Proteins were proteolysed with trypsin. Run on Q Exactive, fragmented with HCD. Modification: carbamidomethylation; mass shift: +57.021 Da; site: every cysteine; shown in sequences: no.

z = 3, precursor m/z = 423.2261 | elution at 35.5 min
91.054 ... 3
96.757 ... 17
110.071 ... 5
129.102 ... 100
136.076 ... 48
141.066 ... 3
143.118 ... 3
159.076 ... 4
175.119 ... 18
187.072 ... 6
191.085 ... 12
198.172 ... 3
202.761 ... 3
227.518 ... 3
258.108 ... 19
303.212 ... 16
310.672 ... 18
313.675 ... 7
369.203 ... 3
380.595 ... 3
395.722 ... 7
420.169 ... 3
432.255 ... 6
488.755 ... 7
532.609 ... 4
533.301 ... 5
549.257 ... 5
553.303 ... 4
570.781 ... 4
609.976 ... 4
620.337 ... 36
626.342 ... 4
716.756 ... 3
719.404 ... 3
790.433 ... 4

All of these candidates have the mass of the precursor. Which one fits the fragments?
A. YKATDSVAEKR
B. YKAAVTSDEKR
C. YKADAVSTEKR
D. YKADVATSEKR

The answer is C. Ion matches (b and y): 4 for A, 5 for B, 11 for C and 8 for D.

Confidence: 98%
Peak labels: Y immonium (136.08); y5 (620.34); int(ADA) (258.11); y5++ (310.67); y1 (175.12); y2 (303.21); y7++ (395.72); y9++ (488.76); y3 (432.26); int(AD) (187.07); y4 (533.30); b5 (549.26); int(AD-CO) (159.08); y7 (790.43); y6 (719.40)